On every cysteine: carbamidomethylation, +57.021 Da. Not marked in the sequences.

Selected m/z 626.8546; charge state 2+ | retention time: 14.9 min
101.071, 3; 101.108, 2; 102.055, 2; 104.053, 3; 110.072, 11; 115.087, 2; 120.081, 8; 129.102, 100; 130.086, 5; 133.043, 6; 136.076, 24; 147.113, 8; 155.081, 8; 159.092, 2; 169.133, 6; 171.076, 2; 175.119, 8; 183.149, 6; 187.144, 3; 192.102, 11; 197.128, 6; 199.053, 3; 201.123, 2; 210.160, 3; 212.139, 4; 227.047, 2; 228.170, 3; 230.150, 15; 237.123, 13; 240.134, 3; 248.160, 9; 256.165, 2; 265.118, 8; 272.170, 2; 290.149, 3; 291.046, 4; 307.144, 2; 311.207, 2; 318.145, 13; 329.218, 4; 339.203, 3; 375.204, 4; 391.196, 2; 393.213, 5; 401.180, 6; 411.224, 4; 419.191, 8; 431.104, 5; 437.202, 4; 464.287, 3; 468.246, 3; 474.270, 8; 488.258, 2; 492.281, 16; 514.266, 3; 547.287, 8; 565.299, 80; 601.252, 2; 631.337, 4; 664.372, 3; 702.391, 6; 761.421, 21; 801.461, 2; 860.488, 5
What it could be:
- YTKVPVPGYTK (prob. 0.99)
Modified residues: none
Molecular formula: C60H93N13O16
Precursor mass error: +6.6 ppm
Bonds covered: 9 of 10
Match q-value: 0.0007
From protein: Small proline-rich protein 3 (SPRR3, Q9UBC9)
Residues: 138-148
Observed mass: 1251.695 Da
Stretches of unproven order: Y1-T2
Peak identities: 101.108 [immonium K], 129.102 [y1-H2O], 130.086 [y1-NH3], 136.076 [immonium Y], 147.113 [y1], 155.081 [PG internal], 169.133 [VP-CO internal], 197.128 [VP internal], 228.170 [KV internal], 230.150 [y2-H2O], 237.123 [a2], 248.160 [y2], 265.118 [b2], 311.207 [TKV-H2O internal], 318.145 [PGY internal], 329.218 [TKV internal], 375.204 [b3-H2O], 393.213 [b3], 411.224 [y3], 419.191 [PGYT internal], 464.287 [a4], 468.246 [y4], 474.270 [b4-H2O], 492.281 [b4], 514.266 [PVPGY internal], 547.287 [y5-H2O], 565.299 [y5], 664.372 [y6], 761.421 [y7], 860.488 [y8]

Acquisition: The sample derives from Homo sapiens. Protease: trypsin. Instrument: Q Exactive (fragmentation by HCD).